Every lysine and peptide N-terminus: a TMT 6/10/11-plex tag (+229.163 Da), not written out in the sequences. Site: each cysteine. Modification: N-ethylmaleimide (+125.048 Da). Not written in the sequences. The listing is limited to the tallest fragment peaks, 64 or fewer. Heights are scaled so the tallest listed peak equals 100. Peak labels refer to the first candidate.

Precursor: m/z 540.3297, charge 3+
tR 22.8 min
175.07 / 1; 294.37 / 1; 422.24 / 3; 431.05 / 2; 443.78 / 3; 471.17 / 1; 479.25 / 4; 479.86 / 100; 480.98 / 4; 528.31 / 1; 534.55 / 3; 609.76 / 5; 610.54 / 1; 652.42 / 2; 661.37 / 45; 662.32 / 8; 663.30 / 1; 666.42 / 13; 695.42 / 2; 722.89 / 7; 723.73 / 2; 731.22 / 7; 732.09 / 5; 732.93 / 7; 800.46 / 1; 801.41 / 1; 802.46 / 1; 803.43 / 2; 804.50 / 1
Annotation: 479.86 (b4(2+)), 661.37 (y5), 666.42 (b7(2+)), 662.32 (y5 iso1), 722.89 (b8(2+)), 609.76 (b6(2+)), 443.78 (y7-H2O(2+)), 534.55 (prec-H2O(3+)), 422.24 (b3(2+))
Suggested sequence: KQQDPYLLR
Estimated probability: 99%
Other possibilities: none
Modified residues: only the fixed ones | Theoretical neutral mass: 1617.9608 Da | Cleavages seen: 5 of 8 | Organism: Mus musculus | Observed mass: 1617.967 Da | Stretches of unproven order: K1-Q3, P5-Y6

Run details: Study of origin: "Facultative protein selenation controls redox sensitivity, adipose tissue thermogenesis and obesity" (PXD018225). The sample was taken from Mus musculus. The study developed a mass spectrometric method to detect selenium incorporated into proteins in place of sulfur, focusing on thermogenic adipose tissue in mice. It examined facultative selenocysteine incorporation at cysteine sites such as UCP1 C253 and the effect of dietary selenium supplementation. Digest: trypsin. Which instrument and fragmentation? LTQ Orbitrap Velos and CID. Low-resolution MS/MS; allow 0.5 m/z on fragment masses.